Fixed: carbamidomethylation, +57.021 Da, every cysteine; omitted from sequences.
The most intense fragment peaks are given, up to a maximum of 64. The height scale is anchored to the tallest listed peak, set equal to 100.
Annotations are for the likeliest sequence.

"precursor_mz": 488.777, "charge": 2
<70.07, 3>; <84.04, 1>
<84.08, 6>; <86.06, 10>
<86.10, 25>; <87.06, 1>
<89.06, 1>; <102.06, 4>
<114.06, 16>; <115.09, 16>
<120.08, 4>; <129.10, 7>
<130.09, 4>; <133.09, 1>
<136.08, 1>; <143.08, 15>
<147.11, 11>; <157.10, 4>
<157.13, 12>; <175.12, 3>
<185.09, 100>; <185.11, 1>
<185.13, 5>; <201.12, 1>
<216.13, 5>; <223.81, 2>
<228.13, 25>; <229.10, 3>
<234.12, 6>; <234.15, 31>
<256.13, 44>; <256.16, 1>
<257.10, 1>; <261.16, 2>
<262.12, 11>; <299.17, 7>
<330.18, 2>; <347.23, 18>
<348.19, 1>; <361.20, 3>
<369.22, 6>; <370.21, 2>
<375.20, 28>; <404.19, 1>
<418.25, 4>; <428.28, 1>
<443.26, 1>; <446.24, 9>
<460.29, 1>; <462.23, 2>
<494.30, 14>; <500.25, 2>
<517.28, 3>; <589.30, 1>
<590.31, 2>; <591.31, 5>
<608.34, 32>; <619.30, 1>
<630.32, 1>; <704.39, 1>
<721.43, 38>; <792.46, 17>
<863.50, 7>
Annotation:
185.09: b2+
256.13: b3+
721.43: y6+
608.34: y5+
234.15: y2+
375.20: internal-LNF
86.10: immonium L/I
228.13: a3+
347.23: y3+
792.46: y7+
115.09: internal-AA-CO
114.06: b1+
143.08: internal-AA
494.30: y4+
157.13: internal-AL-CO
262.12: internal-NF
147.11: y1+
86.06: a1+
446.24: internal-ALNF
863.50: y8+
299.17: internal-ALN
129.10: y1-H2O+
369.22: b4+
84.08: immonium K-NH3
234.12: internal-NF-CO
185.13: internal-AL
216.13: y2-H2O+
591.31: y5-NH3+
130.09: y1-NH3+
157.10: a2+
120.08: immonium F
261.16: internal-FI
370.21: internal-AALN
462.23: internal-NFIS
630.32: b6+
704.39: y6-NH3+
348.19: internal-FIS
201.12: internal-IS
87.06: immonium N
Top hit: [+42.0106]-AAALNFISK
Confidence: 99%
PTMs: acetylation on the N-terminus | Monoisotopic mass: 975.5389 Da | Explained intensity: 92% | Cleavages seen: 8 of 8 | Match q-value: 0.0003 | Protein match: Prohibitin (BJF96_g2641, A0A2J8DCQ2) | Protein positions: 2-10 | Species: Verticillium dahliae | Residues the ladder does not order: none

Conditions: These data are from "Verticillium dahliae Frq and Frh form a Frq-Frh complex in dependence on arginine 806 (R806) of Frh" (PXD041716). The analysed material came from Verticillium dahliae JR2. Conditions of this sample: strain: JR2; material: mycelium; medium: simulated xylem medium (liquid); time: 2 days. Peptides were generated by digestion with trypsin. Which instrument and fragmentation? Q Exactive HF and HCD.